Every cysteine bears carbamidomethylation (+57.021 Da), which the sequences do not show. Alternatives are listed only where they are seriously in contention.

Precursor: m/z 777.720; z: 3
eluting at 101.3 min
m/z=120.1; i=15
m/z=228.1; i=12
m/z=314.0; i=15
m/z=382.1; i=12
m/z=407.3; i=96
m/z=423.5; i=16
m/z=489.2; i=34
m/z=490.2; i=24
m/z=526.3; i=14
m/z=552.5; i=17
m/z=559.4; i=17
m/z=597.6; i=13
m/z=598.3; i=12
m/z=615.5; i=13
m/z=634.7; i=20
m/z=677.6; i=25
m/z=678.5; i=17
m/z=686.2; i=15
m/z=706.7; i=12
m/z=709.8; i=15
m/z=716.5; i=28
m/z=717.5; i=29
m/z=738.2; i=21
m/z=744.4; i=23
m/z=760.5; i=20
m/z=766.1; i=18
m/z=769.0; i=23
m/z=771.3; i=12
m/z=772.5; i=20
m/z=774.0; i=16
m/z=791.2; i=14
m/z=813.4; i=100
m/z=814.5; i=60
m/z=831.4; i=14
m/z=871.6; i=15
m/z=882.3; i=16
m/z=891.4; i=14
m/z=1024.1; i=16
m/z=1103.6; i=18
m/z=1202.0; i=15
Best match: GGIGQALGNMFGLGGGMPGGLPGGMK
Reliability: 90%
Modifications: none; Theoretical neutral mass: 2330.1334 Da; Backbone bonds with an ion: 6 of 25; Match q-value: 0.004; Protein match: Signal recognition particle protein (ffh, A0AAX3WKD7); Protein's organism: Methylorubrum extorquens; Observed mass: 2330.138 Da; Order taken from the database: G1-I3, Q5-G12, L13-M17, G19-L21, P22-K26
Ions assigned:
y5 489.2
y8 716.5
y9 813.4
y9²⁺ 407.3
y22²⁺ 1024.1
b3 228.1
b12 1103.6
b12²⁺ 552.5
a10 871.6
imm. F 120.1
y9 13C 814.5

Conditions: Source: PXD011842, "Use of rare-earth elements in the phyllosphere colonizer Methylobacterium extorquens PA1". Sampled organism(s): Methylorubrum extorquens PA1. Sample details: strain: PA1; material: bacterial cells. The proteins were cleaved with trypsin. MS2 spectra: HCD, acquired on Orbitrap Fusion. MS2 resolution: low (0.5 m/z tolerance).